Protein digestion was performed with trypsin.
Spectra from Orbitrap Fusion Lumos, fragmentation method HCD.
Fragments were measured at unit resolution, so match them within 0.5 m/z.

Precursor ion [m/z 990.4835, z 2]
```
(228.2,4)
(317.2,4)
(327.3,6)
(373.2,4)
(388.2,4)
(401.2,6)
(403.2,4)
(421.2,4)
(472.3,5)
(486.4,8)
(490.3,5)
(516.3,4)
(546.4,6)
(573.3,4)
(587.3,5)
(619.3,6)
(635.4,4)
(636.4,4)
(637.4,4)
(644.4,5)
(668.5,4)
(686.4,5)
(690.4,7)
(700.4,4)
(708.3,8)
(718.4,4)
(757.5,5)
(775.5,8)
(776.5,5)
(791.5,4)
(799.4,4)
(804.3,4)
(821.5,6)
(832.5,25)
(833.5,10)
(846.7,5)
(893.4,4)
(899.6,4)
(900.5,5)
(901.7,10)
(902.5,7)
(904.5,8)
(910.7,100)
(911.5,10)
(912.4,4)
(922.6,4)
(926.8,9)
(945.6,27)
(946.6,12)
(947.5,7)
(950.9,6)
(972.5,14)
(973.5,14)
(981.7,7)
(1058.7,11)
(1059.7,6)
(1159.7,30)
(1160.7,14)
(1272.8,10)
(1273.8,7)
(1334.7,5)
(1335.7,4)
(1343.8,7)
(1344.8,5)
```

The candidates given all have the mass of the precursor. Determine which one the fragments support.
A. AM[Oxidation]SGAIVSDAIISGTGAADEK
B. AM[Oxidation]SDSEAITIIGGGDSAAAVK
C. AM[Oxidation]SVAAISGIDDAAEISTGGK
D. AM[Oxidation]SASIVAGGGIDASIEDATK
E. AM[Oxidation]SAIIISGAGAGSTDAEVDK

B fits best. b and y ions with a match: 1 for A, 17 for B, 2 for C, 1 for D and 2 for E.

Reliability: confident
Peaks accounted for: 317.2 is y3, 388.2 is y4, 546.4 is y6, 718.4 is y8, 775.5 is y9, 832.5 is y10, 945.6 is y11, 1058.7 is y12, 1159.7 is y13, 1272.8 is y14, 1343.8 is y15, 421.2 is b4, 708.3 is b7, 821.5 is b8, 922.6 is b9, 228.2 is y2-H2O, 644.4 is y7-NH3, 700.4 is y8-H2O, 757.5 is y9-H2O, 403.2 is b4-H2O, 490.3 is b5-H2O, 619.3 is b6-H2O, 690.4 is b7-H2O, 904.5 is b9-H2O, 776.5 is y9 iso1, 833.5 is y10 iso1, 946.6 is y11 iso1, 1059.7 is y12 iso1, 1160.7 is y13 iso1, 1273.8 is y14 iso1, 1344.8 is y15 iso1